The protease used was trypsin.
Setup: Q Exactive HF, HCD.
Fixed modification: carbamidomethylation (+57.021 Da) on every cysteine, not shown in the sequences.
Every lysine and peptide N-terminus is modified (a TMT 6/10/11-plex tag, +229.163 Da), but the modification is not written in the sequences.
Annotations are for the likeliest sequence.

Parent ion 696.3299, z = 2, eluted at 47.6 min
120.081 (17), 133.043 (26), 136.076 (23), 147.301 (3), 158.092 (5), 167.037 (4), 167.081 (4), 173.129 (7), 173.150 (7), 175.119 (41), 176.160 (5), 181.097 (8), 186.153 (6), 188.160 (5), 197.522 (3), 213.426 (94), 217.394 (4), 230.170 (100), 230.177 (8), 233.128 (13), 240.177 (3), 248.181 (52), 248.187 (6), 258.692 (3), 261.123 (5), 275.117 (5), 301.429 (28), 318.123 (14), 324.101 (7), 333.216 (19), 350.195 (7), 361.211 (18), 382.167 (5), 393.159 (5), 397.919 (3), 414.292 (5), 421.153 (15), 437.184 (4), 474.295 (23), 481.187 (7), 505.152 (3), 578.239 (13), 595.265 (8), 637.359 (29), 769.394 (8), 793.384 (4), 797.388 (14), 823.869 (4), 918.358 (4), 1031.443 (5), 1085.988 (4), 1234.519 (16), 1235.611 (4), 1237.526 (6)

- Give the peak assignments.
  175.119: y1
595.265: y4
918.358: y6
1031.443: y7
361.211: b1
474.295: b2
637.359: b3
797.388: b4
158.092: y1-NH3
318.123: y2-NH3
481.187: y3-NH3
578.239: y4-NH3
333.216: a1
769.394: a4
421.153: int YCP
437.184: int LYC
133.043: imm C(cam)
136.076: imm Y
230.170: cleaved tag

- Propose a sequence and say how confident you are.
  MLYCPYCR
How sure: confident
Runners-up: none found

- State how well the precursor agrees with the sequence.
  The calculated m/z equals 696.3272; accordingly, the error equals +3.9 ppm.